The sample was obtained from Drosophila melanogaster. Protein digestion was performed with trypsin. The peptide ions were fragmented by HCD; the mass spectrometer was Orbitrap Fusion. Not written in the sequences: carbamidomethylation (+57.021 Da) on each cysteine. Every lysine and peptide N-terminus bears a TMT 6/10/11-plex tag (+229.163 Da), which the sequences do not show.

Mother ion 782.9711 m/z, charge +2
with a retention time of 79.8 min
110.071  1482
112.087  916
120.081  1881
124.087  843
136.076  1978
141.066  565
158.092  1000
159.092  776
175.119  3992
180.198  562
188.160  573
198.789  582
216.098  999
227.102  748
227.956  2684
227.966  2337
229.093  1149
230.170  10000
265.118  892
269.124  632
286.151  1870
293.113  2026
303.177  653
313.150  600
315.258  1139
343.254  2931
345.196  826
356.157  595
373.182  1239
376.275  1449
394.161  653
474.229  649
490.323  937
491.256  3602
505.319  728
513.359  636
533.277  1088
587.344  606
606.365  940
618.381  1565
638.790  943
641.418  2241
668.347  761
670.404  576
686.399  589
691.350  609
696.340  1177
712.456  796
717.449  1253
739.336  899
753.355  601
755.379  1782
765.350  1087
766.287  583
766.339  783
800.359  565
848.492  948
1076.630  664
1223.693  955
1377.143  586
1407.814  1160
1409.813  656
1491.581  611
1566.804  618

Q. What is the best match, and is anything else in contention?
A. LFQVIETEK [0.99]

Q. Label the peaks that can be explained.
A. tag ion = 230.170, b1 = 343.254, imm F = 120.081, b3 = 618.381, y1 = 376.275, b4 = 717.449, a1 = 315.258, y5 = 848.492, y3 = 606.365, b2 = 490.323, y2 = 505.319

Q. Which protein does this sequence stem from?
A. MAP/microtubule affinity-regulating kinase 3 (par-1, A1ZBL9), residues 315 to 323.

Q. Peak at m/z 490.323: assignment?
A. That's b2 at m/z 490.323, in other words the first 2 residues (LF), charge 1+.